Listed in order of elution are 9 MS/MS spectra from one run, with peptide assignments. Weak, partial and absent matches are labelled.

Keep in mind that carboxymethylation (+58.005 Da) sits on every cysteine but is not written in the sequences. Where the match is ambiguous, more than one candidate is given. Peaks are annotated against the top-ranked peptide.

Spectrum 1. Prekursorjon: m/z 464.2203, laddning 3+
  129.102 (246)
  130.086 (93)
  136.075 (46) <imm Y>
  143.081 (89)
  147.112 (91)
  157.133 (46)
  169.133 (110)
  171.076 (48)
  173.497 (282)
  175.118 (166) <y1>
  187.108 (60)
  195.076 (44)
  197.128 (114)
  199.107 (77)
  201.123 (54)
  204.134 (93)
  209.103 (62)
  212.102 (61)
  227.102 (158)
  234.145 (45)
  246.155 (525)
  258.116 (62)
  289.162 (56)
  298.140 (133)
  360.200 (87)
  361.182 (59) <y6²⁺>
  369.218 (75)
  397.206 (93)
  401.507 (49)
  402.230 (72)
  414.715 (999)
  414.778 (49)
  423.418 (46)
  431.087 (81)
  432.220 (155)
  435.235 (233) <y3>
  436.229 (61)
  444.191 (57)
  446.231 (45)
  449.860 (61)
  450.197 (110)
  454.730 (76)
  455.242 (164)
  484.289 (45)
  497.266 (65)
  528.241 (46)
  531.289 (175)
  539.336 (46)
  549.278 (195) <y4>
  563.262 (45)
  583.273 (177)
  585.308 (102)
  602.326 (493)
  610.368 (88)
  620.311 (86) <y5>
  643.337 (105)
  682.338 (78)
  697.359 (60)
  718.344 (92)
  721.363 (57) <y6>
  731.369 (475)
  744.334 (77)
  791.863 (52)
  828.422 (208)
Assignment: APKDPCTANPYR
Certainty: high
Alternative assignments: nothing close
Calculated mass: 1389.6347 Da
Mass error: +3.1 ppm
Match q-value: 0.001

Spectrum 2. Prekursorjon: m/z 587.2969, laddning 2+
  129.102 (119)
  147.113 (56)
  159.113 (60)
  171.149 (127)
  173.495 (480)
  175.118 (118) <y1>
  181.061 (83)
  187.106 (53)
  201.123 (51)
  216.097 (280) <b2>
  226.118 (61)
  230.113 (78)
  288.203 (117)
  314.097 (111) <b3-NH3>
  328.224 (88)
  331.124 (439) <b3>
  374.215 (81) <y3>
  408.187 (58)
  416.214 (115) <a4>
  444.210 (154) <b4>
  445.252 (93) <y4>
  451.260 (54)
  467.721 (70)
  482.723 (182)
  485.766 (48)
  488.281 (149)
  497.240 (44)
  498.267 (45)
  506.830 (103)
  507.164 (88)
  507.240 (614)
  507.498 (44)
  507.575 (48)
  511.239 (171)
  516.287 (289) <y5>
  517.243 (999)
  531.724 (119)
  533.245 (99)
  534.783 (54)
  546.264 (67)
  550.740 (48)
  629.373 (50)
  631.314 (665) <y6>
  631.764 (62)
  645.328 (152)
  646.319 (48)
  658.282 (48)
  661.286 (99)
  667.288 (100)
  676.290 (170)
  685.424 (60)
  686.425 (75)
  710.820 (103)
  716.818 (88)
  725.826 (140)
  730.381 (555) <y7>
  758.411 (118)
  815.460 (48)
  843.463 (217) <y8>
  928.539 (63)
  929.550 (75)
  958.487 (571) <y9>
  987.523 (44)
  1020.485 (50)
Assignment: SQDLVDAAAQR
Certainty: very high
Alternative assignments: nothing close
Calculated mass: 1172.5786 Da
Mass error: +0.6 ppm
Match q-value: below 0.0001
From protein: Collagen alpha-1(VII) chain (COL7A1, A0A8D1EJ20)
Species: Sus scrofa

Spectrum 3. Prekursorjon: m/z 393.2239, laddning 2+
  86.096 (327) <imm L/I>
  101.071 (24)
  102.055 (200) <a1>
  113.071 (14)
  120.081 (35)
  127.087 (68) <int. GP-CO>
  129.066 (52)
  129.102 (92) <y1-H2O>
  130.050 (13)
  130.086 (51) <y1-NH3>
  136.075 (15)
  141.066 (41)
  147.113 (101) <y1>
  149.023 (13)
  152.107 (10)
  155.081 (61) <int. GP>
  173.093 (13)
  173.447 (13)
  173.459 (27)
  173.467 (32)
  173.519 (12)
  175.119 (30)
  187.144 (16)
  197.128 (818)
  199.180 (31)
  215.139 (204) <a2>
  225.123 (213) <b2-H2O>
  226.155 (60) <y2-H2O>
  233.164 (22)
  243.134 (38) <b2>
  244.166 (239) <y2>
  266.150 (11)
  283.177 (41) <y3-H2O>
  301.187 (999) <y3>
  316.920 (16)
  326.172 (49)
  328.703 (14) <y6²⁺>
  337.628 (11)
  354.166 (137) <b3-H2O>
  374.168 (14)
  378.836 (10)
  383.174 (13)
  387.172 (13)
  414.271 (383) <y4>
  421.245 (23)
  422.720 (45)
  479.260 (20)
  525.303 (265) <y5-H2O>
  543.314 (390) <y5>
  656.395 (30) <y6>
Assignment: ELELGPK
Certainty: very high
Alternative assignments: nothing close
Calculated mass: 784.4331 Da
Mass error: +0.2 ppm
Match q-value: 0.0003

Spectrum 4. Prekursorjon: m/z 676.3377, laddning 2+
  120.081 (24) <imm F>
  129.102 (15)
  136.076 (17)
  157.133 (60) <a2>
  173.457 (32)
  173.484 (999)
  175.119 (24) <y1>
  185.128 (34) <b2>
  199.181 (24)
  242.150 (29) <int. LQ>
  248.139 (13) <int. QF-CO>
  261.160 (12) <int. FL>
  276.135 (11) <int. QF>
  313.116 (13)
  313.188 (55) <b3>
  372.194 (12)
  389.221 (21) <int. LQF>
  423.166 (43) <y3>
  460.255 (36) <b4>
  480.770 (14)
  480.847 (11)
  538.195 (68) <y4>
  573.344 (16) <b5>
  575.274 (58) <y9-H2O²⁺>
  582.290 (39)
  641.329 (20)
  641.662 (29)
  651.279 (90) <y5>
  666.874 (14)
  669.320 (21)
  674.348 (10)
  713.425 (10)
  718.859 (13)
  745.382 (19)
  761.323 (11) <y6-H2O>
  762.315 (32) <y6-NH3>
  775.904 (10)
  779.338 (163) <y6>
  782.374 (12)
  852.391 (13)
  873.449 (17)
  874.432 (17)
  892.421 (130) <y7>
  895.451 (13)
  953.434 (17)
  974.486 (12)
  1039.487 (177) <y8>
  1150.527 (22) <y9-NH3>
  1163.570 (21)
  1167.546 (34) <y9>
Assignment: ALQFLQIDSCR
Certainty: very high
Alternative assignments: nothing close
Calculated mass: 1350.6602 Da
Mass error: +0.5 ppm
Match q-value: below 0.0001

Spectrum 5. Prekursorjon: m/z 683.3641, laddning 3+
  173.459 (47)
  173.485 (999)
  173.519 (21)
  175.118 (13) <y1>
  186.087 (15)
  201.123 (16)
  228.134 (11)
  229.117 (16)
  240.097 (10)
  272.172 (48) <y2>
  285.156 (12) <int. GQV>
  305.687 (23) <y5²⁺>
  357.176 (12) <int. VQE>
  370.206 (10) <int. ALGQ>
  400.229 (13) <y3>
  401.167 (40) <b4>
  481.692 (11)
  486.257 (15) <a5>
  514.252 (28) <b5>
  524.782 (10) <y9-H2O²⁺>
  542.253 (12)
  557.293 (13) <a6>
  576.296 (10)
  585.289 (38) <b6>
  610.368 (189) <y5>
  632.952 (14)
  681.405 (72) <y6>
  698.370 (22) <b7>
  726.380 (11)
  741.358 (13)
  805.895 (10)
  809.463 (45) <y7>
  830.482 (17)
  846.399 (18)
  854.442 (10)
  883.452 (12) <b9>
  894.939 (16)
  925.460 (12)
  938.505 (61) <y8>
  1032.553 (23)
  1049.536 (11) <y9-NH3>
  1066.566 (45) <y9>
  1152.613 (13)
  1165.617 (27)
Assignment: GDLDIALGQVQEQAPLQPR
Certainty: very high
Alternative assignments: nothing close
Calculated mass: 2047.0698 Da
Mass error: +0.3 ppm
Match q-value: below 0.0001

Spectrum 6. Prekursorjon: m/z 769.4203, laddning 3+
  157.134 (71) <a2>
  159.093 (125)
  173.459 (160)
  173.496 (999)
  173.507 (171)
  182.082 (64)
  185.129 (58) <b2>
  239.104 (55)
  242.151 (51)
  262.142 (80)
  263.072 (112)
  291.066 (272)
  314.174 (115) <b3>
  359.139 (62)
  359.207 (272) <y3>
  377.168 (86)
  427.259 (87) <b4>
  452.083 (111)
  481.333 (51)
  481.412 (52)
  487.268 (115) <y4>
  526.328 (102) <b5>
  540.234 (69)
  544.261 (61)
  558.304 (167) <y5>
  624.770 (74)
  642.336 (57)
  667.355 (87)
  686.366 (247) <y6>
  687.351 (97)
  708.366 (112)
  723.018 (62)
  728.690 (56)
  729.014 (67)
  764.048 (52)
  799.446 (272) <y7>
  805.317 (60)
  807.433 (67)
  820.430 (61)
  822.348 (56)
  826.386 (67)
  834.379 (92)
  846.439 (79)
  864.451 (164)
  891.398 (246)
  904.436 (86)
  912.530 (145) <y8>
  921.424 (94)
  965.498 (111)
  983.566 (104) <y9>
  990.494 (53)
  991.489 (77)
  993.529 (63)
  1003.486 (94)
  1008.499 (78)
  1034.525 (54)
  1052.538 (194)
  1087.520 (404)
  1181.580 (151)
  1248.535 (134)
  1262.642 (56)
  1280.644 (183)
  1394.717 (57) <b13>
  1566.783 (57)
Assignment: ALELVGQLQDQQALLQAQPSR
Certainty: very high
Alternative assignments: nothing close
Calculated mass: 2305.2390 Da
Mass error: +0.0 ppm
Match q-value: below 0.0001

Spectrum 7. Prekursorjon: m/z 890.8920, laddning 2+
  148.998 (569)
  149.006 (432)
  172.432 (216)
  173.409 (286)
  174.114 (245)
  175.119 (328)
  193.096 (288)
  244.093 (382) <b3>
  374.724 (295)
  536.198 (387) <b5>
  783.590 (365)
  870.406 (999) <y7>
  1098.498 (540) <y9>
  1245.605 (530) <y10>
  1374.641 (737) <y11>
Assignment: DAGYEFDICFTSVQK
Certainty: high
Alternative assignments: nothing close
Calculated mass: 1779.7662 Da
Mass error: +1.8 ppm
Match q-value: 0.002
From protein: Phosphoglycerate mutase (PGAM1, A0A8D0Z3F2)
Species: Sus scrofa

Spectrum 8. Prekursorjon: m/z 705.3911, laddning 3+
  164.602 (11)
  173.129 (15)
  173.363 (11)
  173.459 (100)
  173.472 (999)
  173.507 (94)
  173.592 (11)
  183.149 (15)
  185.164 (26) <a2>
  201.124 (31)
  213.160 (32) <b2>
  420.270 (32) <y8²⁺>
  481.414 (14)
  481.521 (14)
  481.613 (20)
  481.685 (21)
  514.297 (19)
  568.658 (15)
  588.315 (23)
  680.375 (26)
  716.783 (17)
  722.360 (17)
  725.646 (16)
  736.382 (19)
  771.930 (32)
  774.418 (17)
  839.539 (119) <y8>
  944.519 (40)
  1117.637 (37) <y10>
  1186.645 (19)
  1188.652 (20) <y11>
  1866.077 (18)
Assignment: VLCPIIQTADYPINLAAIK
Certainty: low
Alternative assignments: nothing close

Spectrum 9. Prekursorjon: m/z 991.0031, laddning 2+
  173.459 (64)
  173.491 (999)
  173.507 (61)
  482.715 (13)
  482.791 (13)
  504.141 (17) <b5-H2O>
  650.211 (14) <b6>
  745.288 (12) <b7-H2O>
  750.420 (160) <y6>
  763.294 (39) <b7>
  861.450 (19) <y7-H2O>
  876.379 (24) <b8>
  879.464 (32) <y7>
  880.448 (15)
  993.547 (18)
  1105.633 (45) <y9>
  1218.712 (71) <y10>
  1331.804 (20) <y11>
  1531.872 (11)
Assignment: DSCSAQILILEPPYFVK
Certainty: high
Alternative assignments: nothing close
Calculated mass: 1979.9914 Da
Mass error: +0.1 ppm
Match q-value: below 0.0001

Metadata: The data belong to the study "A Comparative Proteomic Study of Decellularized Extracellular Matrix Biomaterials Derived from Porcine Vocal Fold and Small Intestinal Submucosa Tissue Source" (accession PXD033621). Sample from Sus scrofa. Sample conditions: material: vocal fold; treatment: decellularized. Enzyme used for proteolysis: trypsin. What were the spectra measured on? Orbitrap Fusion.